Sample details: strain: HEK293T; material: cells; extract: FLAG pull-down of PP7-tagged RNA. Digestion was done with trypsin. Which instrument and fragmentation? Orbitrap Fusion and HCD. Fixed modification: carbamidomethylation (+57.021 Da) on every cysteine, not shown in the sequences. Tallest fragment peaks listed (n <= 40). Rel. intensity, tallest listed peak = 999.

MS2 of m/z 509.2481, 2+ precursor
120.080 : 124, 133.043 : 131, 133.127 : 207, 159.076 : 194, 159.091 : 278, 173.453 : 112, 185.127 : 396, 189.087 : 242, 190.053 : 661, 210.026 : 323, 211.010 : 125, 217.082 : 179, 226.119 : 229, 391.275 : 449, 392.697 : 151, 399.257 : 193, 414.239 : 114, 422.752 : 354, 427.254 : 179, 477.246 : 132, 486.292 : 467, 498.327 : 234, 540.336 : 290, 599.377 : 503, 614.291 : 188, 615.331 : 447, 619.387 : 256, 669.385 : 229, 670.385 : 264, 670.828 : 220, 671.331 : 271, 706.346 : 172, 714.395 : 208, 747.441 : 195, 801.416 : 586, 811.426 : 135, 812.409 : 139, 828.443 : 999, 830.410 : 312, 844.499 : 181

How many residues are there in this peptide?
Its length is 8 residues.

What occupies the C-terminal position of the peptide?
R, that is, arginine.

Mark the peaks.
ion	m/z
y_1	185.127
y_4	486.292
y_5	615.331
y_6	801.416
b_2	217.082
y_6-NH3 2+	392.697
a_2	189.087
imm(W)	159.091

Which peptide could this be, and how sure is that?
SEWETLSR[Label:13C(6)15N(4)] [high, 99%]

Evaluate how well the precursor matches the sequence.
Compared with the calculated m/z (509.2474), the error amounts to +1.4 ppm.

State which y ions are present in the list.
y1, y4, y5 and y6.

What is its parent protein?
Cell division cycle and apoptosis regulator protein 1 (CCAR1, Q8IX12), residues 584 to 591.